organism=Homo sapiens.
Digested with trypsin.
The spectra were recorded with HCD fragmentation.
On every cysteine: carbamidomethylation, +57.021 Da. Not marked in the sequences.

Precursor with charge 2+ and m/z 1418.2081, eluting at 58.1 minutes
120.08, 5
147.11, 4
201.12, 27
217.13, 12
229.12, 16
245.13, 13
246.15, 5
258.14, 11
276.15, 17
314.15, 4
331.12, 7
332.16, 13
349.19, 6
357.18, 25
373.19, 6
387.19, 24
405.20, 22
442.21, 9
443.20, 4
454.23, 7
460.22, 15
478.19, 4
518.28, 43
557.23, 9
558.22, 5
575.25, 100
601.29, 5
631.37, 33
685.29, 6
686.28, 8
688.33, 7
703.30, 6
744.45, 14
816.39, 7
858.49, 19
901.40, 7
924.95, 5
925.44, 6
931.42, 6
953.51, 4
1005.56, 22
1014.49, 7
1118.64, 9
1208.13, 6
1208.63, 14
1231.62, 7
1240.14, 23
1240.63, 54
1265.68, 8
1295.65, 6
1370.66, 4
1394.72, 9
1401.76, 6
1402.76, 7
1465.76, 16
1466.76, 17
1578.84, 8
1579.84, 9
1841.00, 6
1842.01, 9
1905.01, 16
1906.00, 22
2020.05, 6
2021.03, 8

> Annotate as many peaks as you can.
imm(F) at 120.08, y1 at 147.11, a2 at 201.12, internal-PF-CO at 217.13, b2 at 229.12, internal-PF at 245.13, y2-H2O at 258.14, y2 at 276.15, internal-PFS-H2O at 314.15, internal-SQD at 331.12, internal-PFS at 332.16, b3 at 357.18, internal-QPF at 373.19, y3-H2O at 387.19, y3 at 405.20, b4 at 454.23, internal-QPFS at 460.22, internal-FSQD at 478.19, y4 at 518.28, internal-PFSQD at 575.25, b5 at 601.29, y5 at 631.37, b6 at 688.33, y6 at 744.45, b7 at 816.39, y7 at 858.49, b8 at 931.42, y8 at 1005.56, y9 at 1118.64, y21-NH3 2+ at 1231.62, y10 at 1265.68, y22-NH3 2+ at 1295.65, b12 at 1370.66, y11 at 1394.72, y12-CH4SO at 1401.76, y12-CH4SO M+1 at 1402.76, y12 at 1465.76, y12 M+1 at 1466.76, y13 at 1578.84, y13 M+1 at 1579.84, y16-CH4SO at 1841.00, y16-CH4SO M+1 at 1842.01, y16 at 1905.01, y16 M+1 at 1906.00

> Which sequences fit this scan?
1. DIQPFSQDPTQLAEM[Oxidation]IFNLLLEEK, 99%

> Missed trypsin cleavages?
No missed cleavages.

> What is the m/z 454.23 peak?
The m/z 454.23 peak is b4, meaning the first 4 residues (DIQP), charge 1+.

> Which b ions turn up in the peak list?
b2, b3, b4, b5, b6, b7, b8 and b12.

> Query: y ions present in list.
y1, y2, y3, y4, y5, y6, y7, y8, y9, y10, y11, y12, y13 and y16.